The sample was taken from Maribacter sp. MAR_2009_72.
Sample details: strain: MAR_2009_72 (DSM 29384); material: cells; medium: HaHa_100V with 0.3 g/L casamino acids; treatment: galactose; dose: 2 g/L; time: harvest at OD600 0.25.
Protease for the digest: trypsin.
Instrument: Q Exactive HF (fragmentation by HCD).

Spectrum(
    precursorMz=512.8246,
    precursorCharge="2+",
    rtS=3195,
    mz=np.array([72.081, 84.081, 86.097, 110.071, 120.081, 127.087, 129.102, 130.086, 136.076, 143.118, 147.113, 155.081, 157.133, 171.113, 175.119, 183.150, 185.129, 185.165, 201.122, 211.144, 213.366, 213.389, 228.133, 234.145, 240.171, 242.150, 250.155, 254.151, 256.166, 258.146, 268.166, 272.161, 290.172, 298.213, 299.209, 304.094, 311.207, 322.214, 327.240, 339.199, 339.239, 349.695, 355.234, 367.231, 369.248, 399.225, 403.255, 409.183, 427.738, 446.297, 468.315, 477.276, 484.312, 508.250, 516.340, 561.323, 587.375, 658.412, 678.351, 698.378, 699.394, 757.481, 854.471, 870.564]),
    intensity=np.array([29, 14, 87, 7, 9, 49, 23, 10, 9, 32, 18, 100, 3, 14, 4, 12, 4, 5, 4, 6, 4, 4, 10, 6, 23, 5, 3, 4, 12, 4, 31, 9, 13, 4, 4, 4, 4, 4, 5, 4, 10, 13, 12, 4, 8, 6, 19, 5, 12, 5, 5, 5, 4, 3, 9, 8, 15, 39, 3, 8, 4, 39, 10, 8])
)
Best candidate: GPIVAAILE[+14.0157]K - probable, 90%
Molecular formula: C48H85N11O13; Theoretical neutral mass: 1023.6328 Da; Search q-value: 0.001; Source protein: Nucleoside diphosphate kinase (ndk, A0ABY0UJC4); Protein positions: 70-79; Precursor neutral mass: 1023.635 Da; Order taken from the database: none
Peak labels: 147.113 = y1+, 290.172 = y2+, 403.255 = y3+, 516.340 = y4+, 587.375 = y5+, 658.412 = y6+, 757.481 = y7+, 870.564 = y8+, 484.312 = y9++, 155.081 = b2+, 268.166 = b3+, 367.231 = b4+, 129.102 = y1-H2O+, 130.086 = y1-NH3+, 272.161 = y2-H2O+, 250.155 = b3-H2O+, 127.087 = a2+, 240.171 = a3+, 339.239 = a4+, 143.118 = int VA-CO, 157.133 = int AI-CO, 171.113 = int VA, 183.150 = int PI-CO, 185.129 = int AI, 211.144 = int PI, 242.150 = int VAA, 256.166 = int AAI, 298.213 = int AIL, 355.234 = int IVAA, 369.248 = int AAIL, 72.081 = imm V, 84.081 = imm K-NH3, 86.097 = imm L/I